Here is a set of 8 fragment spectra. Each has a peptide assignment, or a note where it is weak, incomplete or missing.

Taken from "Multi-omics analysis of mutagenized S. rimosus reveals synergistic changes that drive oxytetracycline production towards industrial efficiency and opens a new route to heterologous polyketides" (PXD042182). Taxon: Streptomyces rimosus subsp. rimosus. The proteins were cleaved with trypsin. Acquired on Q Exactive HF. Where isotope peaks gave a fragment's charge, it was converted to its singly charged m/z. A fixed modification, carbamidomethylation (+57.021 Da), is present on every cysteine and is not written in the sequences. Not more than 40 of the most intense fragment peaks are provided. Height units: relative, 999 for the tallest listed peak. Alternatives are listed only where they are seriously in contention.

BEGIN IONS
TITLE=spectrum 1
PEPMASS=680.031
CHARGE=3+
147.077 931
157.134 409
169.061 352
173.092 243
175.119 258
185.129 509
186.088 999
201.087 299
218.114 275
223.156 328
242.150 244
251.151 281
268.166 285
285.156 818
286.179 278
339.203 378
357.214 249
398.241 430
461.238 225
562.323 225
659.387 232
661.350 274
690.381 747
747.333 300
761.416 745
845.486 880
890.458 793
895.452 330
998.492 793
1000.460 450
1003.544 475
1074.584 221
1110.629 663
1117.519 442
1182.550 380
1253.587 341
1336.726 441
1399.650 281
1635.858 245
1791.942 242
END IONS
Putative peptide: ITDATTVPLKPTGGPDLEGR
Assignment confidence: 0.60
Competing matches: none close
Marked peaks:
| m/z | ion |
|---|---|
| 175.119 | y1 |
| 895.452 | b18-NH3^2 |
| 998.492 | y10 |
| 1336.726 | y13 |

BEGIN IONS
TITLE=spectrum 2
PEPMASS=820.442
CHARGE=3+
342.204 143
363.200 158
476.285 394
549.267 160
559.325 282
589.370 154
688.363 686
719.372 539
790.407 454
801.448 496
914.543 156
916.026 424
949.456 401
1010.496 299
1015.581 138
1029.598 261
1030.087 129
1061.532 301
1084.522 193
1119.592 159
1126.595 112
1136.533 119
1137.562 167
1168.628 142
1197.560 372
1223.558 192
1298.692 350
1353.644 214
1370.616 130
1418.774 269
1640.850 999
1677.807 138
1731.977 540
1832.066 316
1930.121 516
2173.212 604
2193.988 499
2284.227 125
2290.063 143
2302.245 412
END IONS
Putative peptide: SAENGAVVSLISEDKTSGVLLELK
Assignment confidence: 0.60
Competing matches: none close
Marked peaks:
| m/z | ion |
|---|---|
| 916.026 | y17^2 |
| 1029.598 | y20^2 |
| 1418.774 | y13 |
| 1731.977 | y16 |
| 1930.121 | y18 |
| 2284.227 | y22-NH3 |

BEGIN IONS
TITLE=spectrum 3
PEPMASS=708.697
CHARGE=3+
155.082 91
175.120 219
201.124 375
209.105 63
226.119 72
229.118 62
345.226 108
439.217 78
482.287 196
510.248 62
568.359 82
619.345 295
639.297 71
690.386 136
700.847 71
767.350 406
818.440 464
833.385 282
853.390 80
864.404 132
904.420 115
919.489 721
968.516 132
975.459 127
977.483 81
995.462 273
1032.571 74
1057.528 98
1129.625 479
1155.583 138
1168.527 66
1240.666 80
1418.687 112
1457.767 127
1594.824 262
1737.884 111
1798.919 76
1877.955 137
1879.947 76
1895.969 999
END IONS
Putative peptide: DLPGFHAEQPLTGAAHHAVR
Assignment confidence: 0.99
Competing matches: none close
Marked peaks:
| m/z | ion |
|---|---|
| 155.082 | PG internal |
| 175.120 | y1 |
| 201.124 | a2 |
| 209.105 | HA internal |
| 226.119 | QP internal |
| 229.118 | b2 |
| 345.226 | y3 |
| 482.287 | y4 |
| 510.248 | PGFHA internal |
| 619.345 | y5 |
| 690.386 | y6 |
| 818.440 | y8 |
| 919.489 | y9 |
| 995.462 | b9 |
| 1032.571 | y10 |
| 1129.625 | y11 |
| 1240.666 | y12-NH3 |
| 1457.767 | y14 |
| 1594.824 | y15 |
| 1798.919 | y17 |
| 1877.955 | y18-H2O |
| 1895.969 | y18 |

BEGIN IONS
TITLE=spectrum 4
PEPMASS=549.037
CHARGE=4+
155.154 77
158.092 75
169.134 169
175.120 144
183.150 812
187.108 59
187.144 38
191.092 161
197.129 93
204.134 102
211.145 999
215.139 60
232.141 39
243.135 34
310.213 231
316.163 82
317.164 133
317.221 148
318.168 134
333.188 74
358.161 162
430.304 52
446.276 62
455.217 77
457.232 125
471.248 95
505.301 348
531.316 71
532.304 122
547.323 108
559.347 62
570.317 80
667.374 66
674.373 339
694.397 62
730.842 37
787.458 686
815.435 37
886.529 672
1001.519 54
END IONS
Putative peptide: DVDKPFLMPIEDVFTITGR
Assignment confidence: 0.90
Competing matches: none close
Marked peaks:
| m/z | ion |
|---|---|
| 158.092 | y1-NH3 |
| 175.120 | y1 |
| 187.108 | a2 |
| 232.141 | y2 |
| 316.163 | y3-NH3 |
| 333.188 | y3 |
| 446.276 | y4 |
| 547.323 | y5 |
| 694.397 | y6 |
| 815.435 | b7 |

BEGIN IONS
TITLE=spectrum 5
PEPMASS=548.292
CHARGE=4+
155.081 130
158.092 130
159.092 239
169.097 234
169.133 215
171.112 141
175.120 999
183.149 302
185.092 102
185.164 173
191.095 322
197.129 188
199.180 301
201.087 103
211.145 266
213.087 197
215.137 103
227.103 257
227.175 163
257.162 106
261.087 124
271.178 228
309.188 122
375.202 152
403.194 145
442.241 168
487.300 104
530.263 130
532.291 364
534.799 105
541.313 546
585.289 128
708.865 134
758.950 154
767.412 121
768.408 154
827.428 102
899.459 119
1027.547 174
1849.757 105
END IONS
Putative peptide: RPSTVPEPLWTVIEHCLR
Assignment confidence: 0.90
Competing matches: none close
Marked peaks:
| m/z | ion |
|---|---|
| 158.092 | y1-NH3 |
| 159.092 | imm. W |
| 175.120 | y1 |
| 271.178 | y2-NH3 |
| 375.202 | b7-H2O^2 |
| 442.241 | b4 |
| 541.313 | b5 |
| 585.289 | y4 |
| 767.412 | b7 |
| 768.408 | y12-NH3^2 |
| 827.428 | y6 |
| 1027.547 | y8 |

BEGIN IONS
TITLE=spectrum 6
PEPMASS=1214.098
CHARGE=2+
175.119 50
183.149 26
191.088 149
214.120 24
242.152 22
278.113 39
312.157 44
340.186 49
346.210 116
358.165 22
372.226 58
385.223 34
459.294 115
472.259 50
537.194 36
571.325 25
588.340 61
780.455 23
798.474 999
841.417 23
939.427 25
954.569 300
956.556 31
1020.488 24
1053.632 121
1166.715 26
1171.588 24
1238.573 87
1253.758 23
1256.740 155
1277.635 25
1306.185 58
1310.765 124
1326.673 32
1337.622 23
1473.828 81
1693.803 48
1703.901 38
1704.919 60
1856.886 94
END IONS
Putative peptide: VVMAAVYGGELVGIEGTYDDVNR
Assignment confidence: 0.90
Competing matches: none close
Marked peaks:
| m/z | ion |
|---|---|
| 175.119 | y1 |
| 472.259 | b5 |
| 571.325 | b6 |
| 939.427 | y8 |
| 1238.573 | y11 |
| 1337.622 | y12 |
| 1693.803 | y16 |
| 1856.886 | y17 |
Another precursor seems to contribute: NYDGSWTEYGSLVGVPIELGAAK/2 at m/z 1213.60, with b2 278.113, y4 346.210, y5 459.294, b5 537.194, y6 588.340, y8 798.474, y10 954.569, y11 1053.632, y12 1166.715, y14 1310.765, y15 1473.828

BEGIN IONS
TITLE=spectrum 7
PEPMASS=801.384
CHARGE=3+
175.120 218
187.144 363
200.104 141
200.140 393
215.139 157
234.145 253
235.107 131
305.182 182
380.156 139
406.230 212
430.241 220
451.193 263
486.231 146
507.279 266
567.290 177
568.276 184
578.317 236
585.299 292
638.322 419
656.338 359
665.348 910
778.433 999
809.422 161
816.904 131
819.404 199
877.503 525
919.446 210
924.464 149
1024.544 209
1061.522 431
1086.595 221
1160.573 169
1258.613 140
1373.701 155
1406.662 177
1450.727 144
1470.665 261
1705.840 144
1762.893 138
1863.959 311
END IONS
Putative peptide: QAAGSAVAYLDDDTM[+15.9949]VLSATTASK
Assignment confidence: 0.99
Competing matches: none close
Marked peaks:
| m/z | ion |
|---|---|
| 200.104 | b2 |
| 234.145 | y2 |
| 235.107 | AY internal |
| 305.182 | y3 |
| 406.230 | y4 |
| 486.231 | b6 |
| 507.279 | y5 |
| 567.290 | b7-H2O |
| 568.276 | b7-NH3 |
| 578.317 | y6 |
| 585.299 | b7 |
| 638.322 | b8-H2O |
| 656.338 | b8 |
| 665.348 | y7 |
| 778.433 | y8 |
| 819.404 | b9 |
| 877.503 | y9 |
| 1024.544 | y10 |
| 1406.662 | y14-CH4SO |
| 1470.665 | y14 |

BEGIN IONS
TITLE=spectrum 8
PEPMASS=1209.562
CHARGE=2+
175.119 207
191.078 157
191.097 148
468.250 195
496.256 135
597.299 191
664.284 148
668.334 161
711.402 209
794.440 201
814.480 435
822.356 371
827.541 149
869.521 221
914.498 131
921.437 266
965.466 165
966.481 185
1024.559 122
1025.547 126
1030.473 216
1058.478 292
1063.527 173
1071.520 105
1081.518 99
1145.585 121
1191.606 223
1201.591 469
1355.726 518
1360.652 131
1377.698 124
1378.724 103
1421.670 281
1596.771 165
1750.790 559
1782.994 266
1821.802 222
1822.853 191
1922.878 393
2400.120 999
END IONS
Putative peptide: GLSTHTAGGNTSYLHVSAGCGTNR
Assignment confidence: 0.90
Competing matches: none close
Marked peaks:
| m/z | ion |
|---|---|
| 175.119 | y1 |
| 496.256 | b5 |
| 597.299 | b6 |
| 664.284 | y6 |
| 668.334 | b7 |
| 822.356 | y8 |
| 1030.473 | y20^2 |
| 1058.478 | y10 |
| 1360.652 | b14 |
| 1421.670 | y13 |
| 1596.771 | b16 |
| 1750.790 | y17 |
| 1922.878 | y19 |